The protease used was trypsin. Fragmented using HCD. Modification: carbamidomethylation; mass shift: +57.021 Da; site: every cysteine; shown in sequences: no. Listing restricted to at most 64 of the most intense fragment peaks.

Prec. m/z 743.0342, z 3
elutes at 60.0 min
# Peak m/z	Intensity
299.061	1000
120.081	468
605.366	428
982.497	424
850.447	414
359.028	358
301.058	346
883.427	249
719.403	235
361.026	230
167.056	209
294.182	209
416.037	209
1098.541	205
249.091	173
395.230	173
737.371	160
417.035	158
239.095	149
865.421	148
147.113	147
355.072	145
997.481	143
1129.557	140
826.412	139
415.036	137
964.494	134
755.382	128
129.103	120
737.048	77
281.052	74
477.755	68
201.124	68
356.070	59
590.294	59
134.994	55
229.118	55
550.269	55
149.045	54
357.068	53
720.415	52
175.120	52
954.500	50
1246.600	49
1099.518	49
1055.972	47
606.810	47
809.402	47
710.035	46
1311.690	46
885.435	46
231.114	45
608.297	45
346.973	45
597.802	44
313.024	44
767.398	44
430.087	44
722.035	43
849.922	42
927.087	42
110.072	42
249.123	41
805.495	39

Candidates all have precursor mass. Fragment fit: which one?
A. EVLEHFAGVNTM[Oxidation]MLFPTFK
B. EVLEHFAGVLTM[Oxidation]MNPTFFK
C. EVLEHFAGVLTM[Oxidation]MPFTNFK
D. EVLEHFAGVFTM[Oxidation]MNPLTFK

Option D, EVLEHFAGVFTM[Oxidation]MNPLTFK. The matched b and y ions number 9 for A, 8 for B, 8 for C and 15 for D.

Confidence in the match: very strong, 98%
Peak identities: imm. H (110.072), imm. F (120.081), y1-H2O (129.103), y1 (147.113), a2 (201.124), b2 (229.118), internal FT-H2O (231.114), internal TM[Oxidation] (249.091), internal FT (249.123), y2 (294.182), y3 (395.230), b5-H2O (590.294), y5 (605.366), b11-H2O++ (606.810), b5 (608.297), y6 (719.403), prec-NH3+++ (737.371), b6 (755.382), b7 (826.412), y7 (850.447), b8-H2O (865.421), b8 (883.427), a9 (954.500), b9-H2O (964.494), b9 (982.497), y8 (997.481), y9 (1098.541), b10 (1129.557)